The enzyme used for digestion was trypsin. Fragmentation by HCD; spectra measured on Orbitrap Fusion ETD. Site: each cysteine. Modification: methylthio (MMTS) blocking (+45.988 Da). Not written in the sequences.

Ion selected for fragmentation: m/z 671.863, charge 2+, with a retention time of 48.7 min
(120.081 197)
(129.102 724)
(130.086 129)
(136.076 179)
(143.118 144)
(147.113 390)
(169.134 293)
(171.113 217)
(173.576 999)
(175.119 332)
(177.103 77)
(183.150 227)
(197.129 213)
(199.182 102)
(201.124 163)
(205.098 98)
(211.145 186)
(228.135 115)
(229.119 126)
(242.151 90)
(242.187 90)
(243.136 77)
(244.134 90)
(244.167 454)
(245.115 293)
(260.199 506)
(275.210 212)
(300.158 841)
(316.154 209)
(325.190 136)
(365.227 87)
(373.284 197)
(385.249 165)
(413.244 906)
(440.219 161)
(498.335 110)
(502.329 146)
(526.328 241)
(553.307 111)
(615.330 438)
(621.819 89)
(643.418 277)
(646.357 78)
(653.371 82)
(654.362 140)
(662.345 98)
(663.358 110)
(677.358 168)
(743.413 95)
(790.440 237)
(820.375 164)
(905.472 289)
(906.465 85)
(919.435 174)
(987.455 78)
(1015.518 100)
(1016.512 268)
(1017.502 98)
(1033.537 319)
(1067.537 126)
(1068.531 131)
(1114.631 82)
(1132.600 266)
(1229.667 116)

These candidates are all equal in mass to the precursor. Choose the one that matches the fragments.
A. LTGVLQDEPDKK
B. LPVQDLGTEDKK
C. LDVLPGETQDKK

LPVQDLGTEDKK, option B.

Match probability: 0.99
Labelled peaks: y1 = 147.113, y2 = 275.210, y6 = 677.358, y7 = 790.440, y8 = 905.472, y9 = 1033.537, y10 = 1132.600, y11 = 1229.667, y11++ = 615.330, b2 = 211.145, b5 = 553.307, b10 = 1068.531, y1-H2O = 129.102, y1-NH3 = 130.086, y9-H2O = 1015.518, y9-NH3 = 1016.512, a2 = 183.150, parent-NH3++ = 663.358, int PVQ = 325.190, int PVQD = 440.219